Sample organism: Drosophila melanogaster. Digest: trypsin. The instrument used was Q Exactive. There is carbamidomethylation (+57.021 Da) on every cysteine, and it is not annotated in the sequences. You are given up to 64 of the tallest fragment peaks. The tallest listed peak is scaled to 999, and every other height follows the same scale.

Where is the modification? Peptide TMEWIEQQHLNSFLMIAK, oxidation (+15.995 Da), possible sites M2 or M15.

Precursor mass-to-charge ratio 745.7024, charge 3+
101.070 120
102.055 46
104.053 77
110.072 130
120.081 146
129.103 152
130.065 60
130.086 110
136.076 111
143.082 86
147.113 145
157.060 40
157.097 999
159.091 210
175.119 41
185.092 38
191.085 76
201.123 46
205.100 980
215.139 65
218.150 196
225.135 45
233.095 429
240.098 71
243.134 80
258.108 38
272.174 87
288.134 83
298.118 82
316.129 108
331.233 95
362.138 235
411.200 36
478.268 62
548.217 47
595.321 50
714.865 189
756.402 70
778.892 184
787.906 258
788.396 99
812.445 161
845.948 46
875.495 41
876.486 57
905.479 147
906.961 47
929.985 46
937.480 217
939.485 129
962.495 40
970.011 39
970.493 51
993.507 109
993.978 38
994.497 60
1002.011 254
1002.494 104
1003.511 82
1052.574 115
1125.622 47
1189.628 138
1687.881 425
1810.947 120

Result: site M15, TMEWIEQQHLNSFLM(ox)IAK. The fragment evidence, b2 at 233.095, y13^2 at 787.906 and y14 at 1687.881, agrees with M15 but not with M2.

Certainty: 99%
Peak annotations: 101.070 -> imm(Q), 102.055 -> imm(E), 104.053 -> imm(M), 110.072 -> imm(H), 120.081 -> imm(F), 129.103 -> y1-18, 130.086 -> y1-17, 147.113 -> y1, 159.091 -> imm(W), 201.123 -> y2-17, 205.100 -> a2, 215.139 -> internal-IE-28, 218.150 -> y2, 233.095 -> b2, 240.098 -> internal-EQ-18, 243.134 -> internal-IE, 258.108 -> internal-EQ, 288.134 -> internal-EW-28, 298.118 -> internal-EW-18, 316.129 -> internal-EW, 331.233 -> y3, 362.138 -> b3, 478.268 -> y4, 548.217 -> b4, 595.321 -> y10^2, 714.865 -> y12-17^2, 778.892 -> y13-18^2, 787.906 -> y13^2, 875.495 -> y8-64, 905.479 -> y15-64^2, 937.480 -> y15^2, 939.485 -> y8, 970.011 -> y16-64^2, 993.507 -> y16-17^2, 1002.011 -> y16^2, 1052.574 -> y9, 1189.628 -> y10, 1687.881 -> y14